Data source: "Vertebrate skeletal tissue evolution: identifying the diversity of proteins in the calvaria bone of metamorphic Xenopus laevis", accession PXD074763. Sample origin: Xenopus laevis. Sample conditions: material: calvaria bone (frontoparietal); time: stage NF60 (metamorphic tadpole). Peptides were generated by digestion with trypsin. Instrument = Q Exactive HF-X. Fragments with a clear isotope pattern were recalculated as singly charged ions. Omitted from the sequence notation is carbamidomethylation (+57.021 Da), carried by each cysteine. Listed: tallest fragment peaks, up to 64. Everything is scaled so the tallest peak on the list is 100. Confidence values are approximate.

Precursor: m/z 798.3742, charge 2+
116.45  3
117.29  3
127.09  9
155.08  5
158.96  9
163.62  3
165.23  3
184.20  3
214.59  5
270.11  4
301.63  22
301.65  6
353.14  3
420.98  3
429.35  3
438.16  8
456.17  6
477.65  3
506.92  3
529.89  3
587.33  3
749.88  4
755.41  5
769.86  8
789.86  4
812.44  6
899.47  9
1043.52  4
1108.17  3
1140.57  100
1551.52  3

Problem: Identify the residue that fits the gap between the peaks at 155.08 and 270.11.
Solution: Gap of 115.03 observed, consistent with residue mass 115.03 for asparagine (N) with deamidation.

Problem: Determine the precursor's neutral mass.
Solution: (m/z − 1.00728) × 2 = 1594.734 Da.

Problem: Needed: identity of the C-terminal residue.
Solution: R = arginine.

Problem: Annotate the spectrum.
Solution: 587.33 [y6] | 755.41 [y8 +PA] | 812.44 [y9 +G] | 899.47 [y10 +S] | 1043.52 [y12 +GS] | 1140.57 [y13 +P] | 769.86 [y17++] | 155.08 [b2 +GP] | 270.11 [b3 +N[Deamidated]] | 456.17 [b5 +GE] | 438.16 [b5-H2O] | 127.09 [a2] | 789.86 [p-NH3++]

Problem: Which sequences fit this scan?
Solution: GPN[Deamidated]GEPGSSGPAGNAGIR, firm

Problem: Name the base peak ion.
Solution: The ion y13 gives the peak at m/z 1140.57; it corresponds to the last 13 residues (PGSSGPAGNAGIR), charge 1+.

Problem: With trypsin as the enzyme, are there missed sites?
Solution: No, none.

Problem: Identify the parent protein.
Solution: Fibrillar collagen NC1 domain-containing protein (XELAEV_18032976mg, A0A974HDI8), residues 390 to 407; the same sequence is also encoded elsewhere (other genes: 1).

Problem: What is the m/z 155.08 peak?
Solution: m/z 155.08, ion b2, the first 2 residues (GP), charge 1+.